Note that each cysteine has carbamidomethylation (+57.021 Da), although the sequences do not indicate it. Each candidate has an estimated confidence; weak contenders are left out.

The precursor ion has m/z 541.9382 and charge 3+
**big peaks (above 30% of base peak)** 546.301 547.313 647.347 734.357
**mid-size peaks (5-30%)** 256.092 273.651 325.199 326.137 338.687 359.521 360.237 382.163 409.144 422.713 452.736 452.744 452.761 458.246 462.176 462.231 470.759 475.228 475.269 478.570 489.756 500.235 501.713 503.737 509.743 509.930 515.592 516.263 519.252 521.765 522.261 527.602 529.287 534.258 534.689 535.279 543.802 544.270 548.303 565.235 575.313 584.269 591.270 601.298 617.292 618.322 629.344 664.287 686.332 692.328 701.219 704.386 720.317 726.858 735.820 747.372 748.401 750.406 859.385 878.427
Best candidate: [Carbamyl]-LGEKFEETTADGRK
Est. probability: 0.85
Chemical formula: C68H110N20O26
Theoretical neutral mass: 1622.7900 Da
Mass error: +1.7 ppm
Share of listed intensity explained: 34%
Peaks accounted for: 273.651 [y(5)++], 360.237 [y(3)], 475.269 [y(4)], 503.737 [y(9)++], 534.258 [int(EKFE)], 546.301 [y(5)], 601.298 [b(5)-NH3], 618.322 [b(5)], 629.344 [y(6)-H2O], 647.347 [y(6)], 734.357 [y(13)++], 747.372 [b(6)], 748.401 [y(7)], 859.385 [b(7)-NH3]

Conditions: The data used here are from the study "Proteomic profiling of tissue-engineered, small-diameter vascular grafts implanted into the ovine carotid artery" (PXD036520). Sample organism: Ovis aries. The proteins were cleaved with trypsin. The spectra were recorded on timsTOF Pro.